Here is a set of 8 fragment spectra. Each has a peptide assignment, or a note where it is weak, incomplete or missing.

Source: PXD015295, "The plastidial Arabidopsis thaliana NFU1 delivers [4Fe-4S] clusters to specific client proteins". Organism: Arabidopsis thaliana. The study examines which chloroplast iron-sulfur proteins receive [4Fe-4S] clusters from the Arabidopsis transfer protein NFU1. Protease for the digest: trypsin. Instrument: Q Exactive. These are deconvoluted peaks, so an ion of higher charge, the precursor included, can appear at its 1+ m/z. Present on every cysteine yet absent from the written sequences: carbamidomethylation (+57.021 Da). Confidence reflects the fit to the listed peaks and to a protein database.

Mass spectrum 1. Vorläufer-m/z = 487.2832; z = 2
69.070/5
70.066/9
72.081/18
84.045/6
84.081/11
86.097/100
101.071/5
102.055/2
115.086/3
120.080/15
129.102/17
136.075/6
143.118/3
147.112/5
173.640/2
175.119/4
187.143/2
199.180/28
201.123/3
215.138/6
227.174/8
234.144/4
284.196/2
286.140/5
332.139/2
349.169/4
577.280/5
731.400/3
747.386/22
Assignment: IIGIDIDSK, probability 85%
Modifications: none; Mass error: +2.8 ppm; Order taken from the database: D5-I6
Peak identities: 84.081 = immonium K-NH3 | 86.097 = immonium L/I | 129.102 = y1-H2O | 147.112 = y1 | 199.180 = a2 | 227.174 = b2 | 234.144 = y2 | 284.196 = b3 | 286.140 = GID internal | 349.169 = y3 | 577.280 = y5 | 747.386 = y7

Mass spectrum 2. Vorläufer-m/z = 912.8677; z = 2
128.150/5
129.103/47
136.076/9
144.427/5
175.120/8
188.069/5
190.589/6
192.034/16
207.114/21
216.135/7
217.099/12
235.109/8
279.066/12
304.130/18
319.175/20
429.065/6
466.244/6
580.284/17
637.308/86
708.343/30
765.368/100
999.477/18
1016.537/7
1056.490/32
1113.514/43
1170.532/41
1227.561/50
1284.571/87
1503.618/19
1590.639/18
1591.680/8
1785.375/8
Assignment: no peptide assigned

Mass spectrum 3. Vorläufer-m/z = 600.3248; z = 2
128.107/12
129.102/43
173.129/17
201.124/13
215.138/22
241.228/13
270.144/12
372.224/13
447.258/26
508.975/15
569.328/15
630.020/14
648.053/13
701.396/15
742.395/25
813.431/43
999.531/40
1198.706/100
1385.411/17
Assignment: VTSVASFFVSR, probability 90%
Modifications: none; Mass error: +0.4 ppm; Order taken from the database: V1-T2, S3-V4, S6-R11
Peak identities: 173.129 = a2 | 201.124 = b2 | 270.144 = b3-H2O | 742.395 = y6 | 813.431 = y7 | 999.531 = y9

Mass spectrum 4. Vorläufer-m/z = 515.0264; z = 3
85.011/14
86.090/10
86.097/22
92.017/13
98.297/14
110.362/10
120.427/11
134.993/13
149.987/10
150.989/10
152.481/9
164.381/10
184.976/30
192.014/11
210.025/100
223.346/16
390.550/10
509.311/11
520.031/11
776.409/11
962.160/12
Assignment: not identified

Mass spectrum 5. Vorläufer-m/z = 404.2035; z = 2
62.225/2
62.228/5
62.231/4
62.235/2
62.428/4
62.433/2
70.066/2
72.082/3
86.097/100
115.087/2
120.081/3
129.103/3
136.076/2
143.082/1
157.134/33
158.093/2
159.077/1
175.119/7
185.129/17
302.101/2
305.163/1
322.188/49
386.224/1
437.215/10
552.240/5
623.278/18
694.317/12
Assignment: LAADDFR, probability 95%
Modifications: none; Mass error: +0.2 ppm; Order taken from the database: none
Peak identities: 86.097 = immonium L/I | 115.087 = AA-CO internal | 120.081 = immonium F | 143.082 = AA internal | 157.134 = a2 | 158.093 = y1-NH3 | 175.119 = y1 | 185.129 = b2 | 302.101 = ADD internal | 305.163 = y2-NH3 | 322.188 = y2 | 437.215 = y3 | 552.240 = y4 | 623.278 = y5 | 694.317 = y6

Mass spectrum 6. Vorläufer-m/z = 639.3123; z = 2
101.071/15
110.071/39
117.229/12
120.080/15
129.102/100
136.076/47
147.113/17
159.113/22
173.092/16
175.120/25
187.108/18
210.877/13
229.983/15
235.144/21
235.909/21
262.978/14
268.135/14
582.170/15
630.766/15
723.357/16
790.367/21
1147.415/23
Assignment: unassigned

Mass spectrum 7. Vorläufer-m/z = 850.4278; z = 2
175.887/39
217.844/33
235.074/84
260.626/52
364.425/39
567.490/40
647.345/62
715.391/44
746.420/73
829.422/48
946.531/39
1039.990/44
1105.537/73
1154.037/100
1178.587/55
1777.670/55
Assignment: no confident match

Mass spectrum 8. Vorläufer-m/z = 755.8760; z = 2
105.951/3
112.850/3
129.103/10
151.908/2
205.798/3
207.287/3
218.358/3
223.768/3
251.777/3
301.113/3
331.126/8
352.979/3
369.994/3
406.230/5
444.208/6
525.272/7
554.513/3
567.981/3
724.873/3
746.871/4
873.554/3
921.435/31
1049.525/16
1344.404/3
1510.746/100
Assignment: no peptide assigned